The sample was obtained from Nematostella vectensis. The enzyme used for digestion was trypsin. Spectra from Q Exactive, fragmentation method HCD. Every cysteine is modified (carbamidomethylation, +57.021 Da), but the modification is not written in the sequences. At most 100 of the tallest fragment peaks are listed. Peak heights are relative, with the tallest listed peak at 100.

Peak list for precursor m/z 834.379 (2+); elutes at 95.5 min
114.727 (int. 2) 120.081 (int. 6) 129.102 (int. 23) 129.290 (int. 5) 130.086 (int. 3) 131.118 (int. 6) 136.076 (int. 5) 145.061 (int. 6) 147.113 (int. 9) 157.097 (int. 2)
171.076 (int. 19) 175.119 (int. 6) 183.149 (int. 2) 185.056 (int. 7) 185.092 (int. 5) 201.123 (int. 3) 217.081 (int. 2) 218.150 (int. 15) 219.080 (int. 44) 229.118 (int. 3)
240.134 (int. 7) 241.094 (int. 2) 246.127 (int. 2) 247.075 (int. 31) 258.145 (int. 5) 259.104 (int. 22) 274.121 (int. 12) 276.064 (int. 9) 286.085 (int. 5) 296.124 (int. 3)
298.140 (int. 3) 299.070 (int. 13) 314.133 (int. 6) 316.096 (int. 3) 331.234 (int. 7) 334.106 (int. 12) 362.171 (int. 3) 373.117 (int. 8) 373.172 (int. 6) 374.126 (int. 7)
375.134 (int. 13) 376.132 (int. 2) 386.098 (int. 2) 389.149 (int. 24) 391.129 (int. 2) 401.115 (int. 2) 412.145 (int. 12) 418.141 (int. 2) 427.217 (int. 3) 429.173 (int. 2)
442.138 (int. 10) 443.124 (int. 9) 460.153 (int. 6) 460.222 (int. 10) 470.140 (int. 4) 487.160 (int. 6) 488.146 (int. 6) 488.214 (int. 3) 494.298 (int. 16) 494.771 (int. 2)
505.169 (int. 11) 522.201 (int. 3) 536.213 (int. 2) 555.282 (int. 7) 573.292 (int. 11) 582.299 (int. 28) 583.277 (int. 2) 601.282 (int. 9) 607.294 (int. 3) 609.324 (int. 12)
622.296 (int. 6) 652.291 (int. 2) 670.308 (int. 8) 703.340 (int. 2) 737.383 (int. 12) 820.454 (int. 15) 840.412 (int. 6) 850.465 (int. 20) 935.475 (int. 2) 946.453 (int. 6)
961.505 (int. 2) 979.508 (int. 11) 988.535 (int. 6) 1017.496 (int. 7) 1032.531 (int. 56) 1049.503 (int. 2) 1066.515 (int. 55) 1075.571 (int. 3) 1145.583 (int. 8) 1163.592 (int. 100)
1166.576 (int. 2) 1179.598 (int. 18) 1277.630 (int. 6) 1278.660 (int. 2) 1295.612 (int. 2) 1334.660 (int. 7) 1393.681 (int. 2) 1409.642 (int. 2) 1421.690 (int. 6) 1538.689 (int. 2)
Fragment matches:
mz,ion
147.113,y1 +K
218.150,y2 +A
331.234,y3 +L
494.298,y4 +Y
609.324,y5 +D
737.383,y6 +Q
850.465,y7 +L
979.508,y8 +E
1163.592,y10 +PS
582.299,y10++
1277.630,y11 +N
1334.660,y12 +G
1421.690,y13 +S
247.075,b2 +DM
334.106,b3 +S
391.129,b4 +G
505.169,b5 +N
129.102,y1-H2O
130.086,y1-NH3
201.123,y2-NH3
961.505,y8-H2O
1145.583,y10-H2O
573.292,y10-H2O++
316.096,b3-H2O
373.117,b4-H2O
487.160,b5-H2O
488.146,b5-NH3
219.080,a2
145.061,int SG
157.097,int PS-CO
185.092,int PS
217.081,int SE
241.094,int SGN-H2O
259.104,int SGN
296.124,int PSE-H2O
314.133,int PSE
427.217,int PSEL
670.308,int PSELQD
136.076,imm. Y
Top hit: DMSGNPSELQDYLAK - 99%
Molecular formula: C70H110N18O27S | Protein: Membrane palmitoylated protein 2 (NEMVEDRAFT_v1g116416, A7SFE0) | Position in protein: 156-170 | Measured neutral mass: 1666.743 Da | Order taken from the database: D1-M2, P6-S7
Likely co-fragmented peptide: LCDVFPDGSSTLISR [z=2] - y1 175.119, b2 274.121, b3 389.149, b4 488.214, y8 820.454, y9 935.475, y10 1032.531, y11 1179.598, y12 1278.660